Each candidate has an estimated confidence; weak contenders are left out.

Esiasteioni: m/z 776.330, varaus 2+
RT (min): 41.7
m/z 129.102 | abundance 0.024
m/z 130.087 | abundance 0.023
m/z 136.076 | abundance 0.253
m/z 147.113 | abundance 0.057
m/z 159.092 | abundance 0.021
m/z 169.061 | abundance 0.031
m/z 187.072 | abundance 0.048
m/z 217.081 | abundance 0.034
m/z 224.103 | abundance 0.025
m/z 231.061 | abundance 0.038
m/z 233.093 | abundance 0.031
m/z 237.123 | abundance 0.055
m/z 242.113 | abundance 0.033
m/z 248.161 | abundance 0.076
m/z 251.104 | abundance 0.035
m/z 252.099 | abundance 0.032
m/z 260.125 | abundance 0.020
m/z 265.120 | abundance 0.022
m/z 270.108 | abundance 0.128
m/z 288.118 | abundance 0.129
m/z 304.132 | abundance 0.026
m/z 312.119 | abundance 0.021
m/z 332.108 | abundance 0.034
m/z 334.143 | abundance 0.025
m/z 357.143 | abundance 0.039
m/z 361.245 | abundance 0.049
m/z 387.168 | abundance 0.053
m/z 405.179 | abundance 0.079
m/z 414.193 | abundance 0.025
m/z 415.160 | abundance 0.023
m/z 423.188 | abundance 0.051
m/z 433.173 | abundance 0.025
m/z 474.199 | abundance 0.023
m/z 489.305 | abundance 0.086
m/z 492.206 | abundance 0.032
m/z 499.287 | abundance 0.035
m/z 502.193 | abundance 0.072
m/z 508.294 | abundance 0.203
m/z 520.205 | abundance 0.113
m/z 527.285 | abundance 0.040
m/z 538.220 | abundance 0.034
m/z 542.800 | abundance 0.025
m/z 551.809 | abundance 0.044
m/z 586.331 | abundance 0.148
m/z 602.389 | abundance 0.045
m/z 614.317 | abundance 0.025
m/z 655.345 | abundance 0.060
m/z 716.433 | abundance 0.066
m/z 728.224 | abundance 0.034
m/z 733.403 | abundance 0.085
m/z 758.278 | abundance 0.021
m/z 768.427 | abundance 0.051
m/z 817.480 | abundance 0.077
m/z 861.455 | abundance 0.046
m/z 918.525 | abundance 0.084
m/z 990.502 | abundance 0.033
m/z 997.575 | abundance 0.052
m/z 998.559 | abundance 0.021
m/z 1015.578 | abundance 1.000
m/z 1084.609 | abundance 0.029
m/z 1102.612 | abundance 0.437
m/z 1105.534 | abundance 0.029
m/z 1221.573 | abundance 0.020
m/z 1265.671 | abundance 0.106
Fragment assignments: 586.331: y5, 733.403: y6, 861.455: y7, 990.502: y8, 1105.534: y9, 231.061: b2, 332.108: b3
Peptide call: DDTDDEQFPNSIR (confidence 0.90)
Bonds covered: 7 of 12
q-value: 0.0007
Organism: Aspergillus oryzae
Measured neutral mass: 1550.645 Da
Residues the ladder does not order: P9-R13
Looks chimeric with: EGTYSPTTNIQITK [z=2] - 147.113: y1, 187.072: b2, 248.161: y2, 288.118: b3, 361.245: y3, 489.305: y4, 602.389: y5, 716.433: y6, 817.480: y7, 918.525: y8, 1015.578: y9, 1102.612: y10, 1265.671: y11

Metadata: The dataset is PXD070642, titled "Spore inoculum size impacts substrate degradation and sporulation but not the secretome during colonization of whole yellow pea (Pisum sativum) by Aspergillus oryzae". Species listed for the study: Lathyrus oleraceus and Aspergillus oryzae RIB40. Sample conditions: material: aqueous extract of colonized pea; time: 7 days; medium: whole yellow pea (solid-state fermentation). Proteolytic enzyme: trypsin. The mass spectrometer used for acquisition was Orbitrap Exploris 480.